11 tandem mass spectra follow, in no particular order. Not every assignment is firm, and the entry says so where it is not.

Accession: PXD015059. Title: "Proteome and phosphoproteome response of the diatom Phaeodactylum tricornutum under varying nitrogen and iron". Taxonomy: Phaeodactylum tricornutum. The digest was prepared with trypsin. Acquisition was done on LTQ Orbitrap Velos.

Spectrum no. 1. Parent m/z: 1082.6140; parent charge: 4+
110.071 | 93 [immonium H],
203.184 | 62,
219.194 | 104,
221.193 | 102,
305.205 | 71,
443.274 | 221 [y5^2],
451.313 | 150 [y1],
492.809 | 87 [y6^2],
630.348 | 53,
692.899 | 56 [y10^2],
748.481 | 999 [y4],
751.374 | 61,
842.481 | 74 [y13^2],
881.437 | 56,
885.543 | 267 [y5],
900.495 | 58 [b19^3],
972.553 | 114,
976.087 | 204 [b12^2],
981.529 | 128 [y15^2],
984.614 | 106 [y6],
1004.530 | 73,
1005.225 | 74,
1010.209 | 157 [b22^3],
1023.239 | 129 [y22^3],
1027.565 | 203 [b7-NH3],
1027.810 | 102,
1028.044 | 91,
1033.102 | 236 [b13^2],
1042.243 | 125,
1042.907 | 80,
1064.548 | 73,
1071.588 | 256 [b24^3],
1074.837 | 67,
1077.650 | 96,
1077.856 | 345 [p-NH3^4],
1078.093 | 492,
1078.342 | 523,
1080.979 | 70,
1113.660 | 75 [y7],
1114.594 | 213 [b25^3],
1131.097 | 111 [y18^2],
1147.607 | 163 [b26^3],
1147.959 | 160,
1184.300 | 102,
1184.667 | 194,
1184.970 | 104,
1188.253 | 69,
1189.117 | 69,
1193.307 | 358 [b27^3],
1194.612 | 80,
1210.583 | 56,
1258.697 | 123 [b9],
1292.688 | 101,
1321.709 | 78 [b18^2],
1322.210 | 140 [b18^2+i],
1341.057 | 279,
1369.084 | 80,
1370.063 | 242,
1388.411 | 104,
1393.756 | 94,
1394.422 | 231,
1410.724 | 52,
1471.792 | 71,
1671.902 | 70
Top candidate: (+304.21)-RDNIAGLVDFLK(+304.21)NPTTYDGLESIAEVHPSIK(+304.21) as its M+2 isotope, probability 0.80 or (+304.21)-RDNIAGLVDFLK(+304.21)N(+0.98)PTTYDGLESIAEVHPSIK(+304.21) as its M+1 isotope, probability 0.10
The 1 Da shift has two readings: isotope or deamidation.

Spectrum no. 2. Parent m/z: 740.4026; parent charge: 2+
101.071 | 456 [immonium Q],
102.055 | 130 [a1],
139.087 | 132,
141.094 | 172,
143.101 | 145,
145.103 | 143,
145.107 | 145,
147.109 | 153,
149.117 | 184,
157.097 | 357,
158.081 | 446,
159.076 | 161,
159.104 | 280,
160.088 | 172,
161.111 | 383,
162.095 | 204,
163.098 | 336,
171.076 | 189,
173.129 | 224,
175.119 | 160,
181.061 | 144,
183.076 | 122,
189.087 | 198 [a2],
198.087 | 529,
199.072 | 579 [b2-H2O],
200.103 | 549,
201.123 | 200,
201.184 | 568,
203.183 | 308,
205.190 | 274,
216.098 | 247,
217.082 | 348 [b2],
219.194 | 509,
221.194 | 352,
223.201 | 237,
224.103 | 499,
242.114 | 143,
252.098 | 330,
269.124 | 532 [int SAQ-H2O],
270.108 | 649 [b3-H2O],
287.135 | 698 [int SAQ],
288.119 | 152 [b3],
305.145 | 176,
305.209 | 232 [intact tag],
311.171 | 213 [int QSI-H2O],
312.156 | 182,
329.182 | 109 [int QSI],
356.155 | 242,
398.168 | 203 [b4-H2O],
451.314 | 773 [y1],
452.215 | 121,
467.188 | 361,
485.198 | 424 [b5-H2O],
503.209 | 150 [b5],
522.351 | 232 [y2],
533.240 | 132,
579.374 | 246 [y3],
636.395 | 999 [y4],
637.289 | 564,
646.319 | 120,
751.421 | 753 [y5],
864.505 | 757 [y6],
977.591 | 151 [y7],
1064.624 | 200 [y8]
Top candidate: ESAQSIIDGGAK(+304.21), probability 0.99
Elemental formula: C55[13C]7H106N17[15N]O23
Explained intensity: 46%

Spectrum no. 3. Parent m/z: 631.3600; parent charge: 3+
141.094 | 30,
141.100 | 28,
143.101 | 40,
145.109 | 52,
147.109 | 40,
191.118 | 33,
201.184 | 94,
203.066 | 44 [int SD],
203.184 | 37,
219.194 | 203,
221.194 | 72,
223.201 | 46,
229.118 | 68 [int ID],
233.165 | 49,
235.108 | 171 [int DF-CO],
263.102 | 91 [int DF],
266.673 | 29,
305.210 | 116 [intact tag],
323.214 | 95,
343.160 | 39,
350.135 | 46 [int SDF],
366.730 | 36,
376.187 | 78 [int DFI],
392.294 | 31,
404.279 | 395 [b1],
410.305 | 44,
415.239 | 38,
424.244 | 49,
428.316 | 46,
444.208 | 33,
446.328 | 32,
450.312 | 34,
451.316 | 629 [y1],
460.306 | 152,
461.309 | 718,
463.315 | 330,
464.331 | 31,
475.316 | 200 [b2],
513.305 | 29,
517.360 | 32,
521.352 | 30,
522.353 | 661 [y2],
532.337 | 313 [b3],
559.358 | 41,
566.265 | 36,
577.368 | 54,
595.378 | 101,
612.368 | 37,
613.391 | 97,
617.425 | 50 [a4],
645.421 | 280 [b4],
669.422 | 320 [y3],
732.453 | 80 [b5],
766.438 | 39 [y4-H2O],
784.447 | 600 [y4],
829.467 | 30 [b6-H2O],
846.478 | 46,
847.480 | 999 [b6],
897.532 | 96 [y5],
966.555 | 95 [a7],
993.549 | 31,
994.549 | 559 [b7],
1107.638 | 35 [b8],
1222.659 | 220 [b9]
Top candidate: (+304.21)-VAGLSDFIDFAK(+304.21) as its M+1 isotope, probability 0.99
Elemental formula: C74[13C]14H139N19[15N]2O24
Explained intensity: 67%

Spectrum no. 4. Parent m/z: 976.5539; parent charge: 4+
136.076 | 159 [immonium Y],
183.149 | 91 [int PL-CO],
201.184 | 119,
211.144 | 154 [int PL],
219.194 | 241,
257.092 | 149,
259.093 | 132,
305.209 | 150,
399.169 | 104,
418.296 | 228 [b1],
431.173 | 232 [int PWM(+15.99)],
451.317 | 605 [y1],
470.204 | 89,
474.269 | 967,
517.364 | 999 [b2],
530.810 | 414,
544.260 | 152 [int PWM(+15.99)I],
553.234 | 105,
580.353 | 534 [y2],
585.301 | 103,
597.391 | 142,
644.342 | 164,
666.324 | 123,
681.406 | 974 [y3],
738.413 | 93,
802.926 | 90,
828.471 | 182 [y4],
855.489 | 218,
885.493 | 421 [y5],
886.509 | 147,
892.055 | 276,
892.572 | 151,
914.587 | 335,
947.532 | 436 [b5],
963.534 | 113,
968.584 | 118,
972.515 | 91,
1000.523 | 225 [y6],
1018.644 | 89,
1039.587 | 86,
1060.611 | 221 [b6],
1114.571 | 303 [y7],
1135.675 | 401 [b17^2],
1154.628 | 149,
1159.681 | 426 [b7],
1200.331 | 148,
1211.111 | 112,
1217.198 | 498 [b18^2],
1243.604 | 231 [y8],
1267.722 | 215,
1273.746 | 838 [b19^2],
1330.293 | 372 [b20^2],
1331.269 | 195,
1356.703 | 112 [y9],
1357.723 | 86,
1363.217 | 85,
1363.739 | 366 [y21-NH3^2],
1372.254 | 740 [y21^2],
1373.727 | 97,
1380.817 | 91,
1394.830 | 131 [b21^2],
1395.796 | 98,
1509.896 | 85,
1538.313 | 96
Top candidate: (+304.21)-IVPWM(+15.99)IVPLIQGVLRYAYIIENDGFTEK(+304.21) as its M+1 isotope, probability 0.85 or (+304.21)-IVPW(+15.99)MIVPLIQGVLRYAYIIENDGFTEK(+304.21) as its M+1 isotope, probability 0.10
Too few site-determining ions to place the modification firmly.
Elemental formula: C170[13C]14H289N41[15N]2O47S
Explained intensity: 62%

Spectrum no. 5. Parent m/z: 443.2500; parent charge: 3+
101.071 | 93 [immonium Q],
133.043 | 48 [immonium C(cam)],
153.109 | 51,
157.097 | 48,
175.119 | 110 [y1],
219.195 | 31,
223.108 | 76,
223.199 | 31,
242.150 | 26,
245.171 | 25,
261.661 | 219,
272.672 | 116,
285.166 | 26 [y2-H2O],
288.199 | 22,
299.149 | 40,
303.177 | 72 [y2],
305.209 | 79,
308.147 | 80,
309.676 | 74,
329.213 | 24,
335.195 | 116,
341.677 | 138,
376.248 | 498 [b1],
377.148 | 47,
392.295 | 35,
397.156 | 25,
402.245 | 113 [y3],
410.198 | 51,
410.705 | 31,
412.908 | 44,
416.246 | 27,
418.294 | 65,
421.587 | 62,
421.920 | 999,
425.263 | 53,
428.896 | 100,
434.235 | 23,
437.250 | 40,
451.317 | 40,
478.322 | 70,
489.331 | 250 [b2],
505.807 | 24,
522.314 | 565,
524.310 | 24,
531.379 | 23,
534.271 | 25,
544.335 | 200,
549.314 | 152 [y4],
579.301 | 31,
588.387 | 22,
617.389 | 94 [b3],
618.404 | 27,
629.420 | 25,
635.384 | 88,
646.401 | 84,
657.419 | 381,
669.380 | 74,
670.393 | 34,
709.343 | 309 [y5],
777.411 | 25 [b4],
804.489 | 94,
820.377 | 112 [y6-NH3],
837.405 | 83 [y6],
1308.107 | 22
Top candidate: (+304.21)-AIQC(+57.02)FVQR as its M+2 isotope, probability 0.98
Elemental formula: C51[13C]7H96N17[15N]O15S
Explained intensity: 30%

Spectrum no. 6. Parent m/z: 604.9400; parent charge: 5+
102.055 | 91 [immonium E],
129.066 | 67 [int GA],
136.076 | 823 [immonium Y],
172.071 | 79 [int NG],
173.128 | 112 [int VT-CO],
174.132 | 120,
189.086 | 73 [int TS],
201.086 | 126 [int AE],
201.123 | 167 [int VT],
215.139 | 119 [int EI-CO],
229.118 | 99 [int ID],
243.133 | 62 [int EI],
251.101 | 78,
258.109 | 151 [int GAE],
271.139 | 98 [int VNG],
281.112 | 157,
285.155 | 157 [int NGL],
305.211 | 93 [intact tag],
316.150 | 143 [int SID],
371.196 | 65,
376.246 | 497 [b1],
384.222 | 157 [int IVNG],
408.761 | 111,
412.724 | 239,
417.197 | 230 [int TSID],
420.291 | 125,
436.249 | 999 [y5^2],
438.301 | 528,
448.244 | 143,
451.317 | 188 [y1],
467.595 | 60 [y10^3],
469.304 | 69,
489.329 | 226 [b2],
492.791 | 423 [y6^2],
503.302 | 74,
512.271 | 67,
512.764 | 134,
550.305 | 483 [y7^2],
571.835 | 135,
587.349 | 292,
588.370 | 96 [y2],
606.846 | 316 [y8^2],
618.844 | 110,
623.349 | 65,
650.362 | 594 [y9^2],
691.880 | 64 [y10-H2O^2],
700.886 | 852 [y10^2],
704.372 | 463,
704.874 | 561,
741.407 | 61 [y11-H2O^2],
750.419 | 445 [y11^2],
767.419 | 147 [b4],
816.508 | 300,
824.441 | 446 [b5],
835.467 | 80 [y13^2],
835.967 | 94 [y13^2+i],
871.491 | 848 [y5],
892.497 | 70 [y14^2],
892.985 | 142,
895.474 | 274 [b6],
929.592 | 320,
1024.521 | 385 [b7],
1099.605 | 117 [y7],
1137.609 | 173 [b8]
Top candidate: (+304.21)-AIDYGAEIVNGLVTSIDIPADHK(+304.21) as its M+1 isotope, probability 0.80 or (+304.21)-AIDYGAEIVN(+0.98)GLVTSIDIPADHK(+304.21), probability 0.20
The 1 Da shift has two readings: isotope or deamidation.

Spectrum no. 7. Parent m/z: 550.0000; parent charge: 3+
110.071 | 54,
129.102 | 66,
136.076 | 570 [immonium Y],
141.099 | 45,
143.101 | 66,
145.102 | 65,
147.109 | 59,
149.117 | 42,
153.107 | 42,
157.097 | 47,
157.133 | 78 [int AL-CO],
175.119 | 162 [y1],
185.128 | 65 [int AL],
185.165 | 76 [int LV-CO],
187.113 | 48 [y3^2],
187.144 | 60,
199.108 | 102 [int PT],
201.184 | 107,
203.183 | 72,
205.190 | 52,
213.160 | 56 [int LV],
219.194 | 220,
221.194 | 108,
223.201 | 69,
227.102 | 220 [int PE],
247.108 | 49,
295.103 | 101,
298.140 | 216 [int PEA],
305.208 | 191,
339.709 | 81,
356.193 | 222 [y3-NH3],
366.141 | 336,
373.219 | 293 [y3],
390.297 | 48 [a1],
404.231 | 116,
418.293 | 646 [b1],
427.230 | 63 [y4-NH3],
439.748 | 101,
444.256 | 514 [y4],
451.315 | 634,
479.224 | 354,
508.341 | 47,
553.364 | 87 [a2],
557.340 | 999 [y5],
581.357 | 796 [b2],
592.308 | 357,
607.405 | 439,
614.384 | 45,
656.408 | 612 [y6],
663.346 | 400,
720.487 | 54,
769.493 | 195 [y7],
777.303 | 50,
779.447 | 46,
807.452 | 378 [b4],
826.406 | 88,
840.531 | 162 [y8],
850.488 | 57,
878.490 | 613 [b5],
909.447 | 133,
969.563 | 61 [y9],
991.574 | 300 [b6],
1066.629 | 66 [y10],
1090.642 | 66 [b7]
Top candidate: (+304.21)-IYPEALVLAPTR as its M+1 isotope, probability 0.99
Elemental formula: C70[13C]7H127N18[15N]O20
Explained intensity: 61%

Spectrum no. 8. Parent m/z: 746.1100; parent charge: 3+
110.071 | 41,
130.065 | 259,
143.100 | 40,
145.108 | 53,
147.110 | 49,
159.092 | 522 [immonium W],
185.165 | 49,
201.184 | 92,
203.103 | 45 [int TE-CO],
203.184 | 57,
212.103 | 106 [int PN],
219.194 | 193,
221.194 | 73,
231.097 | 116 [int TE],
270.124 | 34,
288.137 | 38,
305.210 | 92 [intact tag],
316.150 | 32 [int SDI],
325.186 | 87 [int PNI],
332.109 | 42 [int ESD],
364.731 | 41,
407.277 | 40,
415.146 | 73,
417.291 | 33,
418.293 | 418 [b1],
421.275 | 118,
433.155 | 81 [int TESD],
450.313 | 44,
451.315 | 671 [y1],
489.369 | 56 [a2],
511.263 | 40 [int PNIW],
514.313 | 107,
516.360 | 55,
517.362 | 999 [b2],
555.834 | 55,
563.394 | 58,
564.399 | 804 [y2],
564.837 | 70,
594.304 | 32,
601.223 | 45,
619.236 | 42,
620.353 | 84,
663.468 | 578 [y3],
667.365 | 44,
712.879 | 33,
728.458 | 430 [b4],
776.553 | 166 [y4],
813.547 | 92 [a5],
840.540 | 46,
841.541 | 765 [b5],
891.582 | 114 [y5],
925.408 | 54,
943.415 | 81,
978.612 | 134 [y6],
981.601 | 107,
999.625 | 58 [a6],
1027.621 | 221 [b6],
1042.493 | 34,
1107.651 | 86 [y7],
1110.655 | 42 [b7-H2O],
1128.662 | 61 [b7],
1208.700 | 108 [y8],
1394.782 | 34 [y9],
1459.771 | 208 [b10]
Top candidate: (+304.21)-IVPNIWTESDIVLK(+304.21) as its M+1 isotope, probability 0.99
Elemental formula: C90[13C]14H171N23[15N]2O28
Explained intensity: 76%

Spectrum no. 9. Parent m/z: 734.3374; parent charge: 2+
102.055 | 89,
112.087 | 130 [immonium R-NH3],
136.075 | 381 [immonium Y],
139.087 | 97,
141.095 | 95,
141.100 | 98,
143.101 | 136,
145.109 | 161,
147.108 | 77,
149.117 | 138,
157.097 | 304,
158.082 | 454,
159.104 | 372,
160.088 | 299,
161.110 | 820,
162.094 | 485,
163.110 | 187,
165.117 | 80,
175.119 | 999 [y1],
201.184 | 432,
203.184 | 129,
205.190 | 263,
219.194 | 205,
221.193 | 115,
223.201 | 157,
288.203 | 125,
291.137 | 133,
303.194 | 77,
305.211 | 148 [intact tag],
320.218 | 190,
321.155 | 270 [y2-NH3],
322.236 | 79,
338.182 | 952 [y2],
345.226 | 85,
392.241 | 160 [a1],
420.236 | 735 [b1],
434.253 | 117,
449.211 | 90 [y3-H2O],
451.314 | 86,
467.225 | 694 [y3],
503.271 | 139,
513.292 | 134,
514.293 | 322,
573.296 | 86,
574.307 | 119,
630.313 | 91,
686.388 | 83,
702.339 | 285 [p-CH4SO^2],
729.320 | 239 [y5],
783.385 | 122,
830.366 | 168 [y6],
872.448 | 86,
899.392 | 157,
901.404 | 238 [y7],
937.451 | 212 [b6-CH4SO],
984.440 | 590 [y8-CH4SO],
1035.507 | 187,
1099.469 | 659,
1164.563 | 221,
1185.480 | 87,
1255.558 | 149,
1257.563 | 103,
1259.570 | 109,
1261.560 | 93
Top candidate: (+304.21)-DM(+15.99)ATFDQ(+0.98)YR, probability 0.99
Elemental formula: C56[13C]7H94N15[15N]O22S
Explained intensity: 41%

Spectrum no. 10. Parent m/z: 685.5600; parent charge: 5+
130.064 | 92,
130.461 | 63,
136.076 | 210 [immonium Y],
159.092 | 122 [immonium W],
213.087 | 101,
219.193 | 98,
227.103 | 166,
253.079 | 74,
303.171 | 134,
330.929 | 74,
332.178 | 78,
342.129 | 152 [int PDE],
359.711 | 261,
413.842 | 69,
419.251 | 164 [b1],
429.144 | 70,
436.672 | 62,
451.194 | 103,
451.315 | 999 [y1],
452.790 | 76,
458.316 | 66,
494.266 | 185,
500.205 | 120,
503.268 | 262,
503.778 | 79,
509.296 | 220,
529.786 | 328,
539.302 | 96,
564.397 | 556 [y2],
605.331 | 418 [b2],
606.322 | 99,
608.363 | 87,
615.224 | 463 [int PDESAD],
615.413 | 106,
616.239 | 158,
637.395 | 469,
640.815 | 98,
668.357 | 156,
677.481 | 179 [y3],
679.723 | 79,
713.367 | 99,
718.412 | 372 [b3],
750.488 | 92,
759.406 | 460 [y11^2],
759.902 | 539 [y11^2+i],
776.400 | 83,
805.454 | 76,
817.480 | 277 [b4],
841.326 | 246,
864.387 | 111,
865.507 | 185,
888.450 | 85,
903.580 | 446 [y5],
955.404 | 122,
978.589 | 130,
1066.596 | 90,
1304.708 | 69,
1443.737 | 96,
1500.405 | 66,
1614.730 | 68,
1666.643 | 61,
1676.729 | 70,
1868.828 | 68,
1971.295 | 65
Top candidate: (+304.21)-NWLVFDNSYFTTIPDESADPELLK(+304.21) as its M+1 isotope, probability 0.80 or (+304.21)-NWLVFDN(+0.98)SYFTTIPDESADPELLK(+304.21), probability 0.10
The 1 Da shift has two readings: isotope or deamidation.

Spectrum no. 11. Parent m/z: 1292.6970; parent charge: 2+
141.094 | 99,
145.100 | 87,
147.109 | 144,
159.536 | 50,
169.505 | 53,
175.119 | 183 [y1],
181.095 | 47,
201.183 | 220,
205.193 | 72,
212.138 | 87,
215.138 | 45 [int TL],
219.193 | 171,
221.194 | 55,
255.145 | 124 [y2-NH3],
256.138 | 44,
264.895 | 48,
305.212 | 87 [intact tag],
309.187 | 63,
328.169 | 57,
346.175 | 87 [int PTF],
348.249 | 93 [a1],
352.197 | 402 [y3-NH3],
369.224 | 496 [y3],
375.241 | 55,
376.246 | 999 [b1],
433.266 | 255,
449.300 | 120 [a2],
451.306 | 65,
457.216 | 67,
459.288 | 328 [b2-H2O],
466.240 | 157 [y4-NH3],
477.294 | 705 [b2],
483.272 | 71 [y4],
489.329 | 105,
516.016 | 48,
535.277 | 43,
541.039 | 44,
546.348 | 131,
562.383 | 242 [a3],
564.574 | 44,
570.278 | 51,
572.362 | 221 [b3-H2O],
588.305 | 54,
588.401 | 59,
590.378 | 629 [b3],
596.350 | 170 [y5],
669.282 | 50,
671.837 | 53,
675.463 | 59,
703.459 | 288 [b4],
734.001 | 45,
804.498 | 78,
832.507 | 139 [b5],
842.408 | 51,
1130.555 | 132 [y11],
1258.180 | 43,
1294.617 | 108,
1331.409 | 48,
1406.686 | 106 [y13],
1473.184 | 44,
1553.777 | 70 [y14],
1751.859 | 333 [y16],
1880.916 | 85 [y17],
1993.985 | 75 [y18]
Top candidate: (+304.21)-ATLIEPTFIYGGGSFELNPPR as its M+1 isotope, probability 0.99
Elemental formula: C113[13C]7H183N28[15N]O34
Explained intensity: 69%